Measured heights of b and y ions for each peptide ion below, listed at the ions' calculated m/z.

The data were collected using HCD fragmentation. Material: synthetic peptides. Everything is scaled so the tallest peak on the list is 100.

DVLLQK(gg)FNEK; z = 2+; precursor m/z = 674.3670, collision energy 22
147.113 9 y1
215.103 39 b2
276.155 7 y2
328.187 76 b3
390.198 16 y3
441.271 28 b4
454.235 5 y6 2+
510.777 33 y7 2+
537.267 22 y4
567.319 100 y8 2+
569.329 8 b5
616.854 7 y9 2+
779.405 26 y5
811.467 7 b6
907.463 41 y6
958.536 4 b7
1020.547 29 y7
1072.579 3 b8
1133.631 10 y8
1201.621 4 b9

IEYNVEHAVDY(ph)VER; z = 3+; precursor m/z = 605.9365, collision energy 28
175.119 5 y1
243.134 24 b2
534.729 12 y8 2+
599.250 4 y9 2+
646.260 7 y4
648.785 11 y10 2+
705.806 18 y11 2+
761.287 10 y5
787.338 100 y12 2+
851.859 41 y13 2+
860.355 9 y6
931.392 13 y7
1068.451 9 y8
1197.494 6 y9

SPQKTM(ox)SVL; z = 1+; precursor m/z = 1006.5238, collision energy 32
185.092 29 b2
313.151 36 b3
441.246 98 b4
542.293 100 b5
689.329 26 b6
694.380 62 y6
776.361 45 b7
875.429 86 b8
919.492 17 y8

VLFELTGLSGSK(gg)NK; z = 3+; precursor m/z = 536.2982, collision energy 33
147.113 11 y1
213.160 40 b2
261.156 19 y2
295.666 4 y4 2+
324.177 2 y5 2+
360.228 3 b3
367.693 8 y6 2+
424.235 2 y7 2+
452.746 2 y8 2+
489.271 7 b4
503.294 20 y3
559.812 8 y10 2+
590.326 20 y4
602.355 5 b5
624.333 3 y11 2+
647.347 59 y5
697.867 7 y12 2+
734.379 100 y6
760.424 12 b7
847.463 18 y7
904.485 47 y8
1005.532 44 y9
1118.616 14 y10
1247.659 3 y11

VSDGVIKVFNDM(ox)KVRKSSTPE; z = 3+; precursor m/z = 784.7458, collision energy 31
148.060 4 y1
187.108 9 b2
245.113 100 y2
302.135 3 b3
346.161 5 y3
359.156 23 b4
458.225 13 b5
516.296 1 y9 2+
571.309 4 b6
589.814 10 y10 2+
648.320 1 y6
699.404 3 b7
704.348 3 y12 2+
777.883 6 y13 2+
798.472 4 b8
804.421 4 y7
827.417 12 y14 2+
891.464 15 y15 2+
903.489 3 y8
917.006 5 b16 2+
948.006 19 y16 2+
997.541 3 y17 2+
1026.051 4 y18 2+
1031.584 1 y9
1054.562 13 b19 2+
1083.565 6 y19 2+
1127.081 6 y20 2+
1174.610 4 b11

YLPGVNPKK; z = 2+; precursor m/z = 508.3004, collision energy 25
147.113 2 y1
277.155 20 b2
370.227 100 y7 2+
372.261 1 y3
426.769 2 y8 2+
642.393 2 y6
739.446 59 y7